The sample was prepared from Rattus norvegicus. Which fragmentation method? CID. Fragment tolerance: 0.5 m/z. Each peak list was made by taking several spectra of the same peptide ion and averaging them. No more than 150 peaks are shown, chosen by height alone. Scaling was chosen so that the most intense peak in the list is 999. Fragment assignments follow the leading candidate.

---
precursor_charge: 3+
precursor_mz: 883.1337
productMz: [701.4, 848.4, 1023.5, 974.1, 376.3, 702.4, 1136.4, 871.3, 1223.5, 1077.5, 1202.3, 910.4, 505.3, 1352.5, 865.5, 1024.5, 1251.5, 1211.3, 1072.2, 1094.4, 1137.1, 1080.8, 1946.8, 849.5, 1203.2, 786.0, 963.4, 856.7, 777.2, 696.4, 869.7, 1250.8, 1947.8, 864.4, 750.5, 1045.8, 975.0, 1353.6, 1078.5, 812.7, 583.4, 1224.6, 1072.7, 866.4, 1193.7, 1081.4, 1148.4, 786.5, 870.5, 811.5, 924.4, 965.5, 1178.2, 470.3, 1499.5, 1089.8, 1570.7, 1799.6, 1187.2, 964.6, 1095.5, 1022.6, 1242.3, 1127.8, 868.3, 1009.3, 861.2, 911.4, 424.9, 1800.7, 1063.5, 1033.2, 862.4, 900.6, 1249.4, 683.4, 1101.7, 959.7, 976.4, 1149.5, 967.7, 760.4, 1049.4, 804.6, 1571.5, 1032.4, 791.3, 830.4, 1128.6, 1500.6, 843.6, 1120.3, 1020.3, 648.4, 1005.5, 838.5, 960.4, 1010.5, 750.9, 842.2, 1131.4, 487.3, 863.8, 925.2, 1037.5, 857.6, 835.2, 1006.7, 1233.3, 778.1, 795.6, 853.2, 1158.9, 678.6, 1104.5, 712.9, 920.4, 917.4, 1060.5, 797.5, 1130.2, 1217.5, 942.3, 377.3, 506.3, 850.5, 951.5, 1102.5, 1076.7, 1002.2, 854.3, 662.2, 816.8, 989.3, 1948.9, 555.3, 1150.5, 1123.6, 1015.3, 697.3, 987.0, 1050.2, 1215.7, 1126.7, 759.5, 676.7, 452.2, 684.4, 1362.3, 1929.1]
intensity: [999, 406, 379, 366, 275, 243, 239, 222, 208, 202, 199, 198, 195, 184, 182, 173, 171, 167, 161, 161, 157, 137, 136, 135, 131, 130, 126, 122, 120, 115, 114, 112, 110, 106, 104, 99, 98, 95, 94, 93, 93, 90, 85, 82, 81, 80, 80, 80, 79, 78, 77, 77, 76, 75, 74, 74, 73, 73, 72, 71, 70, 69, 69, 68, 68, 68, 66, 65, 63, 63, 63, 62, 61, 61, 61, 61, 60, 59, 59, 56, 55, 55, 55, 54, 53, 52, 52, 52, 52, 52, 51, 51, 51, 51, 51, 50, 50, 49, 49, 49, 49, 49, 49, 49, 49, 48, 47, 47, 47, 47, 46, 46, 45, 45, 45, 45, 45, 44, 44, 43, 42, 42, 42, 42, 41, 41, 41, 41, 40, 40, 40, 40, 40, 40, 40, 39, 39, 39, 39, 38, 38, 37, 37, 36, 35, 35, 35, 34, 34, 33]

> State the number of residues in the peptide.
Length: 24 residues.

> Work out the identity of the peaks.
376.3 [y3+] | 505.3 [y4+] | 701.4 [y6+] | 848.4 [y7+] | 963.4 [y8+] | 1077.5 [y9+] | 1148.4 [y10+] | 712.9 [y12++] | 812.7 [y14++] | 869.7 [y15++] | 976.4 [y17++] | 1211.3 [y22++] | 470.3 [b5+] | 583.4 [b6+] | 696.4 [b7+] | 811.5 [b8+] | 910.4 [b9+] | 1023.5 [b10+] | 1094.4 [b11+] | 1223.5 [b12+] | 1352.5 [b13+] | 750.5 [b14++] | 1570.7 [b15+] | 786.0 [b15++] | 1946.8 [b18+] | 974.1 [b18++] | 1072.2 [b20++] | 1136.4 [b21++] | 1251.5 [b23++] | 452.2 [b5-H2O+] | 1005.5 [b10-H2O+] | 377.3 [y3+ isotope] | 506.3 [y4+ isotope] | 697.3 [b7+ isotope] | 702.4 [y6+ isotope] | 849.5 [y7+ isotope] | 911.4 [b9+ isotope] | 964.6 [y8+ isotope] | 1024.5 [b10+ isotope] | 1078.5 [y9+ isotope] | 1095.5 [b11+ isotope] | 1149.5 [y10+ isotope] | 1224.6 [b12+ isotope] | 1353.6 [b13+ isotope] | 1571.5 [b15+ isotope] | 1947.8 [b18+ isotope]

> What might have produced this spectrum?
ILSGVILDVIAEEFANDFPVETQK
Reliability: 99%